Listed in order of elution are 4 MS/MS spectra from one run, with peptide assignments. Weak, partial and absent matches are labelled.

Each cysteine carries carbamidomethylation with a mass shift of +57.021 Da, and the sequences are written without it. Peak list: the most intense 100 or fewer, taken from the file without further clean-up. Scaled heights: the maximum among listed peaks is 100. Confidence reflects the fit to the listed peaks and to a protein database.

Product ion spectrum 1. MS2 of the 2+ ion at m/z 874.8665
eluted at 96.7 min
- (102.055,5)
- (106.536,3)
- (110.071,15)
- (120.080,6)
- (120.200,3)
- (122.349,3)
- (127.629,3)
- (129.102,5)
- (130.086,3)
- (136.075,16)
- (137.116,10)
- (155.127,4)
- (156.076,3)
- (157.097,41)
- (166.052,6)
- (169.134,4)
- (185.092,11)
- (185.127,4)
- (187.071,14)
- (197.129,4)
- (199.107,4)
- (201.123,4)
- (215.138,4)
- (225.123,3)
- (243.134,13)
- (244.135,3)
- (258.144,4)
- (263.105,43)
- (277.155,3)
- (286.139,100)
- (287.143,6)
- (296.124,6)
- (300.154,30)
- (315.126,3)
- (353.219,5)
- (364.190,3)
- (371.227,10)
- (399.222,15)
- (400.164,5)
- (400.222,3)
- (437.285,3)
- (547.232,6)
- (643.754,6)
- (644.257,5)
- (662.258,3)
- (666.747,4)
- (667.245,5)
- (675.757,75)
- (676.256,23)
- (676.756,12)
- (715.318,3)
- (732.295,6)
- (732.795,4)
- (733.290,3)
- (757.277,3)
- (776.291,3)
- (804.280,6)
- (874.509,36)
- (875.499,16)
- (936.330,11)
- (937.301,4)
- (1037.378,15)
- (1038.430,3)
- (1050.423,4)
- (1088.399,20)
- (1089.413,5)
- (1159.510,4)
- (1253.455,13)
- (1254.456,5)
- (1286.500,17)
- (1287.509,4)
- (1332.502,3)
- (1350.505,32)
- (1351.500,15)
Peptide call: VGELPSETCNDFHPM[Oxidation] (almost certain)
Fragment matches:
102.055 → imm. E
110.071 → imm. H
120.080 → imm. F
129.102 → a2
157.097 → b2
166.052 → y1
185.092 → internal PS
187.071 → internal GE
199.107 → y2-CH4SO
215.138 → internal EL-CO
225.123 → internal EL-H2O
243.134 → internal EL
244.135 → internal EL iso1
258.144 → a3
263.105 → y2
286.139 → b3
287.143 → b3 iso1
300.154 → internal GEL
371.227 → a4
399.222 → b4
400.164 → y3
400.222 → b4 iso1
547.232 → y4
643.754 → y11-CH4SO++
644.257 → y11-CH4SO++ iso1
662.258 → y5
666.747 → y11-H2O++
667.245 → y11-NH3++
675.757 → y11++
676.256 → y11++ iso1
676.756 → y11++ iso2
732.295 → y12++
732.795 → y12++ iso1
936.330 → y7
1037.378 → y8
1253.455 → y10
1254.456 → y10 iso1
1286.500 → y11-CH4SO
1287.509 → y11-CH4SO iso1
1332.502 → y11-H2O
1350.505 → y11
1351.500 → y11 iso1

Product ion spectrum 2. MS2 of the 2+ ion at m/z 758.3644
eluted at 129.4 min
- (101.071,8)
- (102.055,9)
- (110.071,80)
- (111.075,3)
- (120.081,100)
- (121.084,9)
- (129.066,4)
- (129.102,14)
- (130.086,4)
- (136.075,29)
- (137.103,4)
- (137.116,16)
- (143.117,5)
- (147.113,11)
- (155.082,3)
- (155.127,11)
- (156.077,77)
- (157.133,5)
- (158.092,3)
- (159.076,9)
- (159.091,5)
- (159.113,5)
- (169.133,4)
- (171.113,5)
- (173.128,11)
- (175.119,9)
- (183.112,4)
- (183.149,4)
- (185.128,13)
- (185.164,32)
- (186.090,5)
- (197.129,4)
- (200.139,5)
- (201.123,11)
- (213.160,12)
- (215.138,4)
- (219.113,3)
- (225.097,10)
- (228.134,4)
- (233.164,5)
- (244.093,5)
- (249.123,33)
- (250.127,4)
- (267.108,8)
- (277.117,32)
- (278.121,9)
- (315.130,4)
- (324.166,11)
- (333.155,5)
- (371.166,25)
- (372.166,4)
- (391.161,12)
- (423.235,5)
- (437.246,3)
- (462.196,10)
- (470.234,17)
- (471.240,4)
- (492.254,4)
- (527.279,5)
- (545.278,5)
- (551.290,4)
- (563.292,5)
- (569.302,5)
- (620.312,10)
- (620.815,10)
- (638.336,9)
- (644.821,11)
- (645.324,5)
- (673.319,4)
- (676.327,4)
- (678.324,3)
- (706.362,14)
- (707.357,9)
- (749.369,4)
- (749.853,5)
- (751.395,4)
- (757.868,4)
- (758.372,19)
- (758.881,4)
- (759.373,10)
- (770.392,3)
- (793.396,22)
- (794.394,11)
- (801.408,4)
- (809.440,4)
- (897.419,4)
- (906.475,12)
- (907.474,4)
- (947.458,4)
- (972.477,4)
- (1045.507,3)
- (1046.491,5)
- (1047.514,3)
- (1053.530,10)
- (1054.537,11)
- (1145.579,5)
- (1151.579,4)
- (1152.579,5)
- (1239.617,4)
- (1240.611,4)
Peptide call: FEN[Deamidated]AFLSHVVSQH (highly likely) / FENAFLSHVVSQH with an M+1 precursor (less likely)
Deamidation and a 13C precursor both add about 1 Da.
Fragment matches under the best match:
101.071 → imm. Q
102.055 → imm. E
110.071 → imm. H
111.075 → imm. H iso1
120.081 → imm. F
121.084 → imm. F iso1
156.077 → y1
173.128 → internal LS-CO
183.112 → internal LS-H2O
201.123 → internal LS
219.113 → internal AF
225.097 → internal SH
249.123 → a2
250.127 → a2 iso1
267.108 → y2-NH3
277.117 → b2
278.121 → b2 iso1
324.166 → internal SHV
371.166 → y3
372.166 → y3 iso1
423.235 → internal SHVV
470.234 → y4
471.240 → y4 iso1
527.279 → y9++
551.290 → y5-H2O
569.302 → y5
620.312 → y11++
620.815 → y11++ iso1
676.327 → y12-NH3++
706.362 → y6
749.369 → prec-H2O++
749.853 → prec-NH3++
793.396 → y7
794.394 → y7 iso1
906.475 → y8
907.474 → y8 iso1
1046.491 → b9
1053.530 → y9
1054.537 → y9 iso1
1145.579 → b10
1239.617 → y11
1240.611 → y11 iso1

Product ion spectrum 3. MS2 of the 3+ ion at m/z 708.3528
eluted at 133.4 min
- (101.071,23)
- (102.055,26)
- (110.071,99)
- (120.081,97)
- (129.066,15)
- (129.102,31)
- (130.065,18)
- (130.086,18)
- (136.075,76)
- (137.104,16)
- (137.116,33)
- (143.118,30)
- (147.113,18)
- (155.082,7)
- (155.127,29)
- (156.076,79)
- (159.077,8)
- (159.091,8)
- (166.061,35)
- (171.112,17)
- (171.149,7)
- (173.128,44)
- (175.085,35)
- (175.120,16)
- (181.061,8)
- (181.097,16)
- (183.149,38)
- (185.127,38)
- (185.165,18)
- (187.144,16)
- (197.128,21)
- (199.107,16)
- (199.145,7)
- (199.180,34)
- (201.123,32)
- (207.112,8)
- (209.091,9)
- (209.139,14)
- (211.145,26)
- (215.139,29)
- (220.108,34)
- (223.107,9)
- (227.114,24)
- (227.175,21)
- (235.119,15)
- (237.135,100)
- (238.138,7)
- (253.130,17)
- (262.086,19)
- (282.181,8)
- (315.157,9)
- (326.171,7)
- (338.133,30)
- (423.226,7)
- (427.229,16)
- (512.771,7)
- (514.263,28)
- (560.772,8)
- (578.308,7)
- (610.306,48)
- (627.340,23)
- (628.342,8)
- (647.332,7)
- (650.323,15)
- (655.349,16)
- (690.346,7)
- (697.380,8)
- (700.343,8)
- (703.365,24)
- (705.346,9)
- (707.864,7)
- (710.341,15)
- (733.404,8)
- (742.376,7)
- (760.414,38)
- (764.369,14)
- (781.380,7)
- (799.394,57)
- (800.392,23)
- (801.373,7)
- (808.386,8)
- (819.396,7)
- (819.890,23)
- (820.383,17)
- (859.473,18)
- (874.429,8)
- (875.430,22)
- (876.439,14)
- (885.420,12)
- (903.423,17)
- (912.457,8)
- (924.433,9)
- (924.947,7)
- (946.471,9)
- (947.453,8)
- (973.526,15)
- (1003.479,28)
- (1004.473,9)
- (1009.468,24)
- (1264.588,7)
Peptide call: VHPLAGQGVNM[Oxidation]GFGDISSLAH (almost certain)
Fragment matches:
101.071 → imm. Q
110.071 → imm. H
120.081 → imm. F
156.076 → y1
209.139 → a2
227.114 → y2
237.135 → b2
238.138 → b2 iso1
282.181 → internal PLA
427.229 → y4
514.263 → y5
560.772 → b11++
627.340 → y6
628.342 → y6 iso1
742.376 → y7
760.414 → b8
781.380 → y8-H2O
799.394 → y8
800.392 → y8 iso1
859.473 → b9
946.471 → y9
973.526 → b10
1003.479 → y10
1264.588 → y12

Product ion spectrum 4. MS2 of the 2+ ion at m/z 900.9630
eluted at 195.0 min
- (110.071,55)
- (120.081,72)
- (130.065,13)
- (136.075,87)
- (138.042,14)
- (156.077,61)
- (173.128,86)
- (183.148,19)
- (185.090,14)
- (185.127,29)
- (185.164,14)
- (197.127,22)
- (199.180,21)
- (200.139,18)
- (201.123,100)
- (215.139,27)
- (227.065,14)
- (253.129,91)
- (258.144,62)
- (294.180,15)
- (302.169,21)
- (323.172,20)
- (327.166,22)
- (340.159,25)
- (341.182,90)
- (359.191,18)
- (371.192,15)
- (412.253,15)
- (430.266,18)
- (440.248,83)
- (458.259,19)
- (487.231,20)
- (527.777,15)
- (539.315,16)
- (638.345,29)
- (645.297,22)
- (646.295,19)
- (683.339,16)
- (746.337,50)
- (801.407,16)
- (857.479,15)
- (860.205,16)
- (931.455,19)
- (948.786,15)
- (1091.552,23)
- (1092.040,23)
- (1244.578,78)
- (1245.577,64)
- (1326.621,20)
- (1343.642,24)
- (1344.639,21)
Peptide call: SLTGVVNAQ[Deamidated]ALTSAFSPH (about even) / SLTGVVN[Deamidated]AQALTSAFSPH (about even)
The site of the modification is ambiguous.
Fragment matches under the best match:
110.071 → imm. H
120.081 → imm. F
156.077 → y1
173.128 → a2
185.090 → internal SP
185.127 → internal AL
197.127 → internal LT-H2O
201.123 → b2
215.139 → internal LT
253.129 → y2
258.144 → internal TGV
302.169 → b3
340.159 → y3
341.182 → b4-H2O
359.191 → b4
430.266 → a5
440.248 → b5-H2O
458.259 → b5
487.231 → y4
539.315 → b6-H2O
645.297 → y6
746.337 → y7
1244.578 → y12
1245.577 → y12 iso1
1326.621 → y13-NH3
1343.642 → y13
1344.639 → y13 iso1

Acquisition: The sample analysed here came from Homo sapiens. The sample: material: formalin-fixed paraffin-embedded tumor tissue; clinical group: diffuse large B-cell lymphoma; mixed: patient tumor and super-SILAC cell line standard; extract: tryptic peptides, strong anion exchange fractionation. Fragmentation mode: HCD.